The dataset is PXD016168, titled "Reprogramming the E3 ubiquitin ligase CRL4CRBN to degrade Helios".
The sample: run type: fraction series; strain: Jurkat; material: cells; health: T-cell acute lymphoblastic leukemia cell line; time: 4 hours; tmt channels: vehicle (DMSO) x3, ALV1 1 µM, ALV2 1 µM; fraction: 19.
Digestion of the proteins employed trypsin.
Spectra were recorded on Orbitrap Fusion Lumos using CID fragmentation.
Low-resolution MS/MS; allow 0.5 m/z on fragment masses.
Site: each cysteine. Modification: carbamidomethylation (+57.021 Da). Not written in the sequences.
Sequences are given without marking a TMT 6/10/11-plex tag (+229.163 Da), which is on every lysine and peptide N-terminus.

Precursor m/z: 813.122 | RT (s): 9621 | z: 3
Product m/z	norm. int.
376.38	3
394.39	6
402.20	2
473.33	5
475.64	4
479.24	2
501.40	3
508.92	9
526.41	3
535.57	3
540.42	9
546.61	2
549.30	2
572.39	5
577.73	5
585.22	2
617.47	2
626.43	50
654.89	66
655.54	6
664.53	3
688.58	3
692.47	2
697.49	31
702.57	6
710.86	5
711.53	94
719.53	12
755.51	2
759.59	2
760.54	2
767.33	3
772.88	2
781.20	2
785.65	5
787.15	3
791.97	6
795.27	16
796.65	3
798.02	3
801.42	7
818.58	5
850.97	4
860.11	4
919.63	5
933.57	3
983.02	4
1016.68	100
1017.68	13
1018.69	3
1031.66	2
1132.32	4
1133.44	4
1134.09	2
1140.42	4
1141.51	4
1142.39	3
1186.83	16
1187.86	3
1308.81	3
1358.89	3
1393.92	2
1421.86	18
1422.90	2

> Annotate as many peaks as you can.
473.33: y5
572.39: y6 +V
719.53: y7 +F
818.58: y8 +V
919.63: y9 +T
1016.68: y10 +P
508.92: y10²⁺
1186.83: y12 +GI
1358.89: y14 +GD
394.39: b3²⁺ +KAE
540.42: b5²⁺ +YE
626.43: b7²⁺ +GD
1308.81: b8 +G
654.89: b8²⁺
1421.86: b9 +I
711.53: b9²⁺
860.11: b12²⁺ +PTV
1132.32: b18²⁺
759.59: a3
1017.68: y10 iso1
1187.86: y12 iso1
1422.90: b9 iso1

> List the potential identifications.
#1 KAEYEGDGIPTVFVAVAGR (prob. 99%)

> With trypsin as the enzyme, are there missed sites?
Cleavage did not occur after K1; the total is 1.

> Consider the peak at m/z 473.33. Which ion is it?
m/z 473.33 corresponds to y5, i.e. the last 5 residues (AVAGR), charge 1+.